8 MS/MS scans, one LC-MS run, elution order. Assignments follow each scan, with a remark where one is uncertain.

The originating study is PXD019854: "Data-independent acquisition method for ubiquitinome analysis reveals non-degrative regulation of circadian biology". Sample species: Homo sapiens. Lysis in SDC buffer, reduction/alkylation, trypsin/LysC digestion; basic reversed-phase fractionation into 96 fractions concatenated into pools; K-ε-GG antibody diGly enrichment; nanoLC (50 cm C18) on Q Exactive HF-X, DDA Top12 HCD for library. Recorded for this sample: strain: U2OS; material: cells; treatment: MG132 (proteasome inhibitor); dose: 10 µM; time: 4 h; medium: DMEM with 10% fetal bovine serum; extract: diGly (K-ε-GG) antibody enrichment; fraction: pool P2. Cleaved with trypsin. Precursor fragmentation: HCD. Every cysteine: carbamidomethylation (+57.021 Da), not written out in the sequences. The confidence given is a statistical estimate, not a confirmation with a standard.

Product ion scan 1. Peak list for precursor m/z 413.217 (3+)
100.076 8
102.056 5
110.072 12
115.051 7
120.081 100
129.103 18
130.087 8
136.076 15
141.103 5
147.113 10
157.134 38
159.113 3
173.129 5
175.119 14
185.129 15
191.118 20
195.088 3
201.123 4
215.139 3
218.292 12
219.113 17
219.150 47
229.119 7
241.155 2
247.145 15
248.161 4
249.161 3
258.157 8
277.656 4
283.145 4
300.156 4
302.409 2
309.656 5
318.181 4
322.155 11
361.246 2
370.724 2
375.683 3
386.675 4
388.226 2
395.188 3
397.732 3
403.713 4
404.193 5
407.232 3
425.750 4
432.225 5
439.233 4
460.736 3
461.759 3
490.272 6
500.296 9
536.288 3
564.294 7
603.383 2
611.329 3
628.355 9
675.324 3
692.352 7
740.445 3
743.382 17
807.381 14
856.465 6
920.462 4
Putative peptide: VFALDQK[GG]M[Oxidation]R (0.99)
Formula: C53H88N16O16S | Explained intensity: 67% | Observed mass: 1236.629 Da
Fragment annotation:
m/z 120.081: imm F
m/z 157.134: internal AL-CO
m/z 175.119: y1+
m/z 185.129: internal AL
m/z 191.118: internal FA-CO
m/z 201.123: internal LD-CO
m/z 219.113: internal FA
m/z 219.150: a2+
m/z 229.119: internal LD
m/z 247.145: b2+
m/z 258.157: y2-CH4SO+
m/z 300.156: internal ALD
m/z 318.181: b3+
m/z 322.155: y2+
m/z 395.188: y5-H2O++
m/z 404.193: y5++
m/z 460.736: y6++
m/z 500.296: y3-CH4SO+
m/z 564.294: y3+
m/z 628.355: y4-CH4SO+
m/z 675.324: y4-NH3+
m/z 692.352: y4+
m/z 743.382: y5-CH4SO+
m/z 807.381: y5+
m/z 856.465: y6-CH4SO+
m/z 920.462: y6+

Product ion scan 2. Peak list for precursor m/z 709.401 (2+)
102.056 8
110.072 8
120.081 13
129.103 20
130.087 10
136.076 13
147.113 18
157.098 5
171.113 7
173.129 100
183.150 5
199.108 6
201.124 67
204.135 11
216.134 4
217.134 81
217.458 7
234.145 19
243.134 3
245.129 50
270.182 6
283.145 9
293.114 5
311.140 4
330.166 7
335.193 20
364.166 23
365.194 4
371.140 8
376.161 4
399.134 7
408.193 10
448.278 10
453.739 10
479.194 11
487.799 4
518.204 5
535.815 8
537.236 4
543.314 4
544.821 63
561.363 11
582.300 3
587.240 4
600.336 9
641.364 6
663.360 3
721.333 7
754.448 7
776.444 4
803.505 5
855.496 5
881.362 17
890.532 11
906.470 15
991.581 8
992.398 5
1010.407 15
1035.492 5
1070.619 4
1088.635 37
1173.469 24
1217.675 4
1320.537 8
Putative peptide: SLEPTSK[GG]LLTSK (0.99)
Formula: C61H108N16O22 | Explained intensity: 53% | Observed mass: 1416.787 Da
Fragment annotation:
m/z 102.056: imm E
m/z 129.103: y1-H2O+
m/z 130.087: y1-NH3+
m/z 147.113: y1+
m/z 171.113: internal PT-CO
m/z 173.129: a2+
m/z 199.108: internal PT
m/z 201.124: b2+
m/z 216.134: y2-H2O+
m/z 234.145: y2+
m/z 243.134: internal LE
m/z 330.166: b3+
m/z 335.193: y3+
m/z 448.278: y4+
m/z 535.815: y9-H2O++
m/z 544.821: y9++
m/z 561.363: y5+
m/z 600.336: y10-H2O++
m/z 641.364: internal PTSK[GG]L
m/z 754.448: internal PTSK[GG]LL
m/z 803.505: y6+
m/z 890.532: y7+
m/z 991.581: y8+
m/z 1070.619: y9-H2O+
m/z 1088.635: y9+
m/z 1217.675: y10+

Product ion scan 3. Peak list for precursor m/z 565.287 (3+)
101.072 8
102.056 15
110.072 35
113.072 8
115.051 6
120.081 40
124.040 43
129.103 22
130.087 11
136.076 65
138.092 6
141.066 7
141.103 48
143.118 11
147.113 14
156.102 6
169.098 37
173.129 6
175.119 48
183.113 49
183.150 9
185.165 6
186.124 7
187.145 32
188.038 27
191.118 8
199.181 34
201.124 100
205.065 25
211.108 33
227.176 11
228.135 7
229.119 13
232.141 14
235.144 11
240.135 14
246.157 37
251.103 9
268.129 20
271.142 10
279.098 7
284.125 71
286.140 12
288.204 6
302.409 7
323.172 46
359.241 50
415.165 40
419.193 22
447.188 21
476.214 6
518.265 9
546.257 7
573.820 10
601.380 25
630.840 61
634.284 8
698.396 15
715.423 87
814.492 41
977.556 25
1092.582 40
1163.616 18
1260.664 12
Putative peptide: EVGM[Oxidation]PADYVNK[GG]LAR as its M+1 isotope (0.99)
Formula: C72H117N21O24S | Explained intensity: 63% | Observed mass: 1692.839 Da (M+1 peak)
Fragment annotation:
m/z 102.056: a1+
m/z 136.076: imm Y
m/z 141.103: internal PA-CO
m/z 169.098: internal PA
m/z 175.119: y1+
m/z 201.124: a2+
m/z 205.065: internal GM[Oxidation]
m/z 211.108: b2-H2O+
m/z 229.119: b2+
m/z 246.157: y2+
m/z 251.103: internal DY-CO
m/z 268.129: b3-H2O+
m/z 279.098: internal DY
m/z 284.125: internal PAD
m/z 286.140: b3+
m/z 359.241: y3+
m/z 415.165: b4-H2O+
m/z 447.188: internal PADY
m/z 546.257: internal PADYV
m/z 601.380: y4+
m/z 630.840: y10++
m/z 698.396: y5-NH3+
m/z 715.423: y5+
m/z 814.492: y6+
m/z 977.556: y7+
m/z 1092.582: y8+
m/z 1163.616: y9+
m/z 1260.664: y10+

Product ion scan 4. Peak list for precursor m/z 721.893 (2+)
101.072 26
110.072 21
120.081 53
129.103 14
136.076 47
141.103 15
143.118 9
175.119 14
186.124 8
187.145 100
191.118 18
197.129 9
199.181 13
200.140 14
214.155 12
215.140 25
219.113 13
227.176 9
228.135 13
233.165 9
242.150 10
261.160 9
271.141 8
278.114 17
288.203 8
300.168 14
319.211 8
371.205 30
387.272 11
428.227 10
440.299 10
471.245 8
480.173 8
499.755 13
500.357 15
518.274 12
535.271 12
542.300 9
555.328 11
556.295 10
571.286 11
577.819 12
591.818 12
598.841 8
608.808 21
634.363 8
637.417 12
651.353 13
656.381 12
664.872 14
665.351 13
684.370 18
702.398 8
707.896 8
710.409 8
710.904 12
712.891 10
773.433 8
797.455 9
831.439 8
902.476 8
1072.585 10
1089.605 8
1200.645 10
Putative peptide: K[GG]QLDAAIAWQGK (0.80) or something unlisted (0.20)
Observed mass: 1441.771 Da
Fragment annotation:
m/z 101.072: imm Q
m/z 129.103: y1-H2O+
m/z 186.124: y2-H2O+
m/z 371.205: b2+
m/z 471.245: y9-H2O++
m/z 518.274: y4+
m/z 556.295: b9++
m/z 591.818: y11-H2O++
m/z 702.398: y6+
m/z 712.891: prec-H2O++
m/z 773.433: y7+
m/z 1072.585: y10+
m/z 1200.645: y11+

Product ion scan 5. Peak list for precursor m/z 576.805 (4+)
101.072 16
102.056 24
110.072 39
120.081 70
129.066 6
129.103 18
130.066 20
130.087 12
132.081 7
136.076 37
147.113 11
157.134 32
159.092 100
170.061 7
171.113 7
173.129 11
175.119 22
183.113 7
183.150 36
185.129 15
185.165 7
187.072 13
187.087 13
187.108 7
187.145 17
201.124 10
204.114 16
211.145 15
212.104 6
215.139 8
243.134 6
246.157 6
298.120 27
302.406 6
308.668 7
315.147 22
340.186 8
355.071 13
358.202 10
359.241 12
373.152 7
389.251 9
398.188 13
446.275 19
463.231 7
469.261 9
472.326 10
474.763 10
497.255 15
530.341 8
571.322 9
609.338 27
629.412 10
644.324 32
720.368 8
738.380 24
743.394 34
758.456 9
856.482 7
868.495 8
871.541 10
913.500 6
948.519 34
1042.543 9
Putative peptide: M[Oxidation]LHVFVLGEWQPIEYGK[GG]K (0.90) or MLH[Oxidation]VFVLGEWQPIEYGK[GG]K (0.10)
Formula: C108H162N26O28S | Explained intensity: 67% | Observed mass: 2303.191 Da
Fragment annotation (first sequence):
m/z 101.072: imm Q
m/z 102.056: imm E
m/z 110.072: imm H
m/z 120.081: imm F
m/z 129.103: y1-H2O+
m/z 130.087: y1-NH3+
m/z 136.076: imm Y
m/z 147.113: y1+
m/z 159.092: imm W
m/z 171.113: internal LG
m/z 183.150: internal PI-CO
m/z 187.072: internal GE
m/z 211.145: internal PI
m/z 215.139: internal IE-CO
m/z 243.134: internal IE
m/z 315.147: internal WQ
m/z 340.186: internal PIE
m/z 373.152: internal GEW
m/z 389.251: y2+
m/z 398.188: b3+
m/z 446.275: y3+
m/z 463.231: internal YGK[GG]
m/z 469.261: a4+
m/z 474.763: y7++
m/z 497.255: b4+
m/z 609.338: y4+
m/z 644.324: b5+
m/z 720.368: y5-H2O+
m/z 738.380: y5+
m/z 743.394: b6+
m/z 856.482: b7+
m/z 913.500: b8+
m/z 948.519: y7+
m/z 1042.543: b9+

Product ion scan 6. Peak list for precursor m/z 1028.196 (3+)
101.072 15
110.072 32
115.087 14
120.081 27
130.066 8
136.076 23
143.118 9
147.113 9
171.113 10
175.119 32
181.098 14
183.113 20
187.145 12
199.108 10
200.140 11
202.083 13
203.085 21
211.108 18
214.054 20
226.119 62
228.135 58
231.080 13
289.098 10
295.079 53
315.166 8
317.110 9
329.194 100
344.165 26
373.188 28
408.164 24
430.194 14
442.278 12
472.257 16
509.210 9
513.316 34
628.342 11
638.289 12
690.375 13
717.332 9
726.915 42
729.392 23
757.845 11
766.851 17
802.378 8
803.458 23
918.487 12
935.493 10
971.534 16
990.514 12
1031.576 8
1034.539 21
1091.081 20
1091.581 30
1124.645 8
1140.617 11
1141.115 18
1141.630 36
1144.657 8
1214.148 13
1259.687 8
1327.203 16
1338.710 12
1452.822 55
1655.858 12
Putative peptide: LNSDPQFVLAQNVGTTHDLLDICLK[GG]R as its M+1 isotope (0.80) or LNSDPQ[Deamidated]FVLAQNVGTTHDLLDICLK[GG]R (0.15)
Observed mass: 3081.566 Da (M+1 peak)
Fragment annotation (first sequence):
m/z 101.072: imm Q
m/z 110.072: imm H
m/z 120.081: imm F
m/z 175.119: y1+
m/z 200.140: a2+
m/z 211.108: b2-NH3+
m/z 228.135: b2+
m/z 315.166: b3+
m/z 317.110: internal NSD
m/z 373.188: internal PQF
m/z 430.194: b4+
m/z 472.257: internal PQFV
m/z 513.316: y3-NH3+
m/z 690.375: y4+
m/z 802.378: b7+
m/z 803.458: y5+
m/z 918.487: y6+
m/z 990.514: y16-NH3++
m/z 1031.576: y7+
m/z 1034.539: y17++
m/z 1091.081: y18++
m/z 1091.581: y18++ iso1
m/z 1140.617: y19++
m/z 1141.115: y19++ iso1
m/z 1144.657: y8+
m/z 1214.148: y20++
m/z 1259.687: y9+
m/z 1655.858: y13+

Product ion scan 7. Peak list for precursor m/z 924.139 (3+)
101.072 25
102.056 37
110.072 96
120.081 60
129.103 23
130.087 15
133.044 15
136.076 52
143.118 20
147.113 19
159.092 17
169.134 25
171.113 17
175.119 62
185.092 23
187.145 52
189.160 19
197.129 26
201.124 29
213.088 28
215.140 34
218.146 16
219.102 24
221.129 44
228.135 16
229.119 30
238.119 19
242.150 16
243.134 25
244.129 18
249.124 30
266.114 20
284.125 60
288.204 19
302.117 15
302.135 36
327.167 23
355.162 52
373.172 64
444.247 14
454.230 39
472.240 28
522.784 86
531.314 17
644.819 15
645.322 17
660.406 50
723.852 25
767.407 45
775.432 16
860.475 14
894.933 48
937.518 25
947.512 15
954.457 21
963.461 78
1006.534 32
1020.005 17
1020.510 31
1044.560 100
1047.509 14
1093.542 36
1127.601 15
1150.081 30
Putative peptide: ETAAVIFLHGLGDTGHSW[Dioxidation]ADALSTIR (0.85) or something unlisted (0.15)
Formula: C122H188N34O40 | Explained intensity: 60% | Observed mass: 2769.395 Da
Fragment annotation:
m/z 102.056: a1+
m/z 110.072: imm H
m/z 120.081: imm F
m/z 143.118: internal AV-CO
m/z 159.092: imm W
m/z 171.113: internal AV
m/z 175.119: y1+
m/z 187.145: internal TI-CO
m/z 197.129: internal TI-H2O
m/z 201.124: internal LS
m/z 213.088: b2-H2O+
m/z 215.140: internal TI
m/z 228.135: internal GLG
m/z 242.150: internal AAV
m/z 244.129: internal TAA
m/z 284.125: b3-H2O+
m/z 288.204: y2+
m/z 302.135: b3+
m/z 355.162: b4-H2O+
m/z 373.172: b4+
m/z 444.247: a5+
m/z 454.230: b5-H2O+
m/z 472.240: b5+
m/z 644.819: y11++
m/z 645.322: y11++ iso1
m/z 660.406: y6+
m/z 723.852: y13++
m/z 775.432: y7+
m/z 894.933: y17++
m/z 954.457: y18-H2O++
m/z 963.461: y18++
m/z 1020.005: y19++
m/z 1020.510: y19++ iso1
m/z 1047.509: y9-NH3+
m/z 1093.542: y20++
m/z 1150.081: y21++

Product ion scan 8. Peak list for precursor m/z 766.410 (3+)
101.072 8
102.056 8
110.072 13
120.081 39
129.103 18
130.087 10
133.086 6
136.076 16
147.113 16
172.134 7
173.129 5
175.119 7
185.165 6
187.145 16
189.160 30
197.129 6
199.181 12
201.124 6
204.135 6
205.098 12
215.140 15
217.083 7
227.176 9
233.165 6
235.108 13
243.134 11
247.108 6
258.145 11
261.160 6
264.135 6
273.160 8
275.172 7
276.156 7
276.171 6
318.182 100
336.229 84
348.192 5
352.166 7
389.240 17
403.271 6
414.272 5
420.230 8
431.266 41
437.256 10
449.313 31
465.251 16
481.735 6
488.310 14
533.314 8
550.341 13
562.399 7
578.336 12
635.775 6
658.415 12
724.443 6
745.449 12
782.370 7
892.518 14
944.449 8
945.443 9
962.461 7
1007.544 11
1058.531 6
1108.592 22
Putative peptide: QYDK[GG]ALEIITDFSGIVLEK as its M+1 isotope (0.99)
Formula: C104H166N24O34 | Explained intensity: 31% | Observed mass: 2296.208 Da (M+1 peak)
Fragment annotation:
m/z 101.072: a1+
m/z 102.056: imm E
m/z 120.081: imm F
m/z 129.103: y1-H2O+
m/z 130.087: y1-NH3+
m/z 136.076: imm Y
m/z 147.113: y1+
m/z 258.145: y2-H2O+
m/z 264.135: a2+
m/z 276.156: y2+
m/z 389.240: y3+
m/z 481.735: b7++
m/z 488.310: y4+
m/z 658.415: y6+
m/z 745.449: y7+
m/z 892.518: y8+
m/z 944.449: b7-H2O+
m/z 945.443: b7-NH3+
m/z 962.461: b7+
m/z 1007.544: y9+
m/z 1108.592: y10+